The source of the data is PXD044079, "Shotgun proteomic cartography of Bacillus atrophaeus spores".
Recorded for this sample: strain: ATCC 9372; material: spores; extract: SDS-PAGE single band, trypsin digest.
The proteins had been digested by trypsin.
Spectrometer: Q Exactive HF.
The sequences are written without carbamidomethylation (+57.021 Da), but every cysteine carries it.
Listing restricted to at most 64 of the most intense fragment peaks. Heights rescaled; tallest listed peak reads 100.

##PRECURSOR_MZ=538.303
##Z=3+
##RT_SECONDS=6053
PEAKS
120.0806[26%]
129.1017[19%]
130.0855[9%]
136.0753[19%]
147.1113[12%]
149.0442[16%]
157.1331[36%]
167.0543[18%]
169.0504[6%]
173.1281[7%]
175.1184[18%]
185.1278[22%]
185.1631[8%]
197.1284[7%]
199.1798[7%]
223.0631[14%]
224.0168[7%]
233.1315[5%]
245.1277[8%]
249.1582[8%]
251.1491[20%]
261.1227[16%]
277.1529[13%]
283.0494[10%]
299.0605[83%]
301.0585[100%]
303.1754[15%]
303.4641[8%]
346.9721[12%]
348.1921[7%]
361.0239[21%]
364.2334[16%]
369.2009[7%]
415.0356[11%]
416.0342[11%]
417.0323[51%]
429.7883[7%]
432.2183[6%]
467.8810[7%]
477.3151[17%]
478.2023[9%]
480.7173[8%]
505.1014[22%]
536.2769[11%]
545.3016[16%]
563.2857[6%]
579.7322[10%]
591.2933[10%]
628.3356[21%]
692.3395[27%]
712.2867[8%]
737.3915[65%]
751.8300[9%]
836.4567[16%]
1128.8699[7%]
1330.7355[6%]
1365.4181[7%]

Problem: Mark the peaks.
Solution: y_5 (692.3395) | imm(F) (120.0806) | y_5-CH4SO (628.3356) | b_2 (251.1491) | y_1 (175.1184) | b_4 (477.3151) | b_3 (364.2334) | y_4 (545.3016) | y_2 (303.1754) | y_3 (432.2183)

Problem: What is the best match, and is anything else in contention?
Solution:
1) LHIIPFTVM(+15.99)LEQR | 99%